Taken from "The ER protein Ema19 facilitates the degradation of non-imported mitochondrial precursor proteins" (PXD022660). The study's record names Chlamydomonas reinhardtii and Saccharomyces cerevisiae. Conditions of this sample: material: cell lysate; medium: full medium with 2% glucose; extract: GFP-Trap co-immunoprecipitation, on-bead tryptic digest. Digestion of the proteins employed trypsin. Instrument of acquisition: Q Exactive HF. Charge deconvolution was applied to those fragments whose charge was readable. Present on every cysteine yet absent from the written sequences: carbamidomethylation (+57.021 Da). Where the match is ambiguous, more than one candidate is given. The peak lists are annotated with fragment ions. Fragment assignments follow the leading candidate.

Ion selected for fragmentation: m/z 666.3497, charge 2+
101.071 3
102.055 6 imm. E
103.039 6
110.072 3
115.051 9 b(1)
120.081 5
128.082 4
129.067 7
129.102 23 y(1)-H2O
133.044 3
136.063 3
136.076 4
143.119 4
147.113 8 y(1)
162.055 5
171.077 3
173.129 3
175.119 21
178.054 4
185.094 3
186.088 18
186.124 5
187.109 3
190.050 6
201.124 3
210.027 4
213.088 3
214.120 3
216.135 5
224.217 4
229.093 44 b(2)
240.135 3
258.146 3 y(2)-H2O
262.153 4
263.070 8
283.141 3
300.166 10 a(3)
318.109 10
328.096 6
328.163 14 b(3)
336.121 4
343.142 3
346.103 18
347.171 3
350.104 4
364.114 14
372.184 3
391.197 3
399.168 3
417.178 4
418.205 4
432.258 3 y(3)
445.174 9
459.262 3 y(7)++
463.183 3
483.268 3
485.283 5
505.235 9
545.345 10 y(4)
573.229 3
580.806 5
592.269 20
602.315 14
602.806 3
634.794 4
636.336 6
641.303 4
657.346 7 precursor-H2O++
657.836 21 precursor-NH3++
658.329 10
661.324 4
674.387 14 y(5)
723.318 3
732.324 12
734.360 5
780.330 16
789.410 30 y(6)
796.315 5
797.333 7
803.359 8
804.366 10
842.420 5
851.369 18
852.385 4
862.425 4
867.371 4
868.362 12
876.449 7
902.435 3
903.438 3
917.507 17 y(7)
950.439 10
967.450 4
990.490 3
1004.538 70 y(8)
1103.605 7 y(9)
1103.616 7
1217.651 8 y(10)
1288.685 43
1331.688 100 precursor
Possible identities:
1. [Carbamyl]-ANVSKDELREK | fairly high, 85%
PTMs: carbamylation on the N-terminus
Formula: C54H94N18O21
Organism: Saccharomyces cerevisiae
Observed mass: 1330.685 Da